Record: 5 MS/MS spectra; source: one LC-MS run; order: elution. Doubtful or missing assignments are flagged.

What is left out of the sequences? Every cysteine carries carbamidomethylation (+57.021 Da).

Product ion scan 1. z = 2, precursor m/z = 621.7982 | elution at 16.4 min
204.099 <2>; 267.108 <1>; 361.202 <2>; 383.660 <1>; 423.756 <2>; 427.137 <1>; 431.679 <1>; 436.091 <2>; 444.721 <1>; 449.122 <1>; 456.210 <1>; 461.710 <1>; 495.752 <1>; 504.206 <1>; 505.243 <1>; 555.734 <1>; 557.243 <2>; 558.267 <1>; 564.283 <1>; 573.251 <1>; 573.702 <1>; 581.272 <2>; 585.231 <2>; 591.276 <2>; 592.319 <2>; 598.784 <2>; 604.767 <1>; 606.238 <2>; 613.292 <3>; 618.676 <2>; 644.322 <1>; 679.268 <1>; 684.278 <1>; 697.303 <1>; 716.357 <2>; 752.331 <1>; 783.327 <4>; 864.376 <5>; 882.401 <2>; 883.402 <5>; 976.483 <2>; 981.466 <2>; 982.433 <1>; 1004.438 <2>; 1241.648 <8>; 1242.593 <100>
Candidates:
- HESQVDSVVKD 75%
Interpreted peaks:
b2	267.108
y3	361.202
b7-NH3²⁺	383.660
b5	581.272
precursor-NH3²⁺	613.292
y6-H2O	644.322
b6-NH3	679.268
b7	783.327
b8-H2O	864.376
b8	882.401
y9	976.483
b9	981.466
precursor	1242.593

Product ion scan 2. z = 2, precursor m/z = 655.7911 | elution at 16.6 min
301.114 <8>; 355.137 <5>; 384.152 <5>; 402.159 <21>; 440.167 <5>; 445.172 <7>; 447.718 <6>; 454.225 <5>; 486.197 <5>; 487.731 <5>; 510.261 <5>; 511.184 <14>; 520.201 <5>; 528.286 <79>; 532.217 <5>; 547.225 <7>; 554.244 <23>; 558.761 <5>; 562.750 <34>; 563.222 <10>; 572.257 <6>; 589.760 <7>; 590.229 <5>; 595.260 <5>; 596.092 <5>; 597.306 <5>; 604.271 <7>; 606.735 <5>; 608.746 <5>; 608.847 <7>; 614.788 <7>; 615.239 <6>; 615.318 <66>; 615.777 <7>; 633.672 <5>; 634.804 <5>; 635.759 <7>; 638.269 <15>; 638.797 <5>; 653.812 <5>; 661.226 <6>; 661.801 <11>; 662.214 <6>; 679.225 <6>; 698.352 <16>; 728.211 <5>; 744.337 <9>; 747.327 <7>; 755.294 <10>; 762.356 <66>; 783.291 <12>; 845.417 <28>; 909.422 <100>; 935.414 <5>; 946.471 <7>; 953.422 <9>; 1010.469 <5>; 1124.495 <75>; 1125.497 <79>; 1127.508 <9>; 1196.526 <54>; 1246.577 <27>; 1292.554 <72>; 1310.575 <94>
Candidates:
- NAN[Deamidated]TFM[Oxidation]SPQQR 65%
- N[Deamidated]ANTFM[Oxidation]SPQQR 30%
Same sequence; the site is what is uncertain.
Interpreted peaks for the leading candidate:
b3	301.114
b4-H2O	384.152
b4	402.159
int N[Deamidated]TFM[Oxidation]	511.184
y4	528.286
y9-H2O²⁺	554.244
y10-H2O²⁺	589.760
y5-H2O	597.306
y5	615.318
y6-CH4SO	698.352
y6-H2O	744.337
y6	762.356
b7	783.291
y7	909.422
y8-CH4SO	946.471
y8	1010.469
y9	1125.497
y10	1196.526
precursor	1310.575

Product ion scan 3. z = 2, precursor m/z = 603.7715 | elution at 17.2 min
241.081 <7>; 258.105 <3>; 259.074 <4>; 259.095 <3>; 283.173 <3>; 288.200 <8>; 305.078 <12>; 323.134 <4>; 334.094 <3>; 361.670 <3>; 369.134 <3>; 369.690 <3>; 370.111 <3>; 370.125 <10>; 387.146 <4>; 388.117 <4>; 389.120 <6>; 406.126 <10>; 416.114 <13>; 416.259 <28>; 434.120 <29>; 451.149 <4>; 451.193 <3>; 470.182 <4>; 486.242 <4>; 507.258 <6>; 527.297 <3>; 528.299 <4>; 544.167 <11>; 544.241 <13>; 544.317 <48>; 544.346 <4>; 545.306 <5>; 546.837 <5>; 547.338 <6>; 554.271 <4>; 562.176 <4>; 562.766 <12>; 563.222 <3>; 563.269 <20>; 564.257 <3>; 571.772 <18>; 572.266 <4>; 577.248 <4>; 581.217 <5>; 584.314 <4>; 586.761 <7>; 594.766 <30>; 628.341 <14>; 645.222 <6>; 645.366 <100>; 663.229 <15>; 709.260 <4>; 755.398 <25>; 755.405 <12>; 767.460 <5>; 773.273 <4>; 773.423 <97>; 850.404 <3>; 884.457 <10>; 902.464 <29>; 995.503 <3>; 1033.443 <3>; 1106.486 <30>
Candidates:
- [Formyl]-M[Oxidation]EEQTQQIR 85%
Intensity explained: 66%
Interpreted peaks:
b2-CH4SO	241.081
int EQ	258.105
y2	288.200
b2	305.078
b3-CH4SO	370.125
int EEQ	387.146
a3	406.126
y3	416.259
b3	434.120
b4-H2O	544.167
y4	544.317
b4	562.176
precursor-CH4SO²⁺	571.772
precursor-H2O²⁺	594.766
y5-NH3	628.341
y5	645.366
b5	663.229
y6-H2O	755.405
b6-H2O	773.273
y6	773.423
y7-H2O	884.457
y7	902.464

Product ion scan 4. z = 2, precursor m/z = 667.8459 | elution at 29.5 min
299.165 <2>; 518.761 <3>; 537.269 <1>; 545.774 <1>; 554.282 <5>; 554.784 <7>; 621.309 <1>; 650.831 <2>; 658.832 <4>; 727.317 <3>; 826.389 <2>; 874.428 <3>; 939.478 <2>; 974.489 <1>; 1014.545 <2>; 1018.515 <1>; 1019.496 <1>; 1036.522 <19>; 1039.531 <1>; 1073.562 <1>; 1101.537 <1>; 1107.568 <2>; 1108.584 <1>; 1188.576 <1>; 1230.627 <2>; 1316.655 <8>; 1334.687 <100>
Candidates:
- NLAPLVEDVQSK with a sodium ion in place of a proton (+21.982 Da); the site is not settled 90%
Interpreted peaks:
b3	299.165
y9²⁺	518.761
y10-NH3²⁺	545.774
y10²⁺	554.282
y10²⁺ 13C	554.784
precursor-H2O²⁺	658.832
y6	727.317
y7	826.389
b8	874.428
y8	939.478
y9-H2O	1018.515
y9-NH3	1019.496
y9	1036.522
b10	1101.537
y10	1107.568
b11	1188.576
precursor	1334.687

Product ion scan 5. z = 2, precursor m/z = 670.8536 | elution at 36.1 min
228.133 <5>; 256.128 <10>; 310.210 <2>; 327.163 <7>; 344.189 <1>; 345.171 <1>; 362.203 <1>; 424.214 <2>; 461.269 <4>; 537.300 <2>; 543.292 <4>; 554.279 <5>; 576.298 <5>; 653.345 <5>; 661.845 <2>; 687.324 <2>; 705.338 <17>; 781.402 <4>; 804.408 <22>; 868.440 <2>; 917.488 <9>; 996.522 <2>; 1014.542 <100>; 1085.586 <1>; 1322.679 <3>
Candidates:
- [Formyl]-NLAPLVEDVQSK 90%
Intensity explained: 96%
Interpreted peaks:
a2	228.133
b2	256.128
int PLV	310.210
b3	327.163
y3-H2O	344.189
y3-NH3	345.171
y3	362.203
b4	424.214
y4	461.269
b5	537.300
y10²⁺	543.292
int PLVED	554.279
y5	576.298
int PLVEDV	653.345
precursor-H2O²⁺	661.845
y6-H2O	687.324
y6	705.338
y7	804.408
y8	917.488
y9-H2O	996.522
y9	1014.542
y10	1085.586

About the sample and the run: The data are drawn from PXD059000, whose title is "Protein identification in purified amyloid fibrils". Organism: Mus musculus. Recorded for this sample: health: AL amyloidosis; material: heart; extract: purified amyloid fibrils. Cleavage enzyme: trypsin. Instrument: timsTOF Pro 2.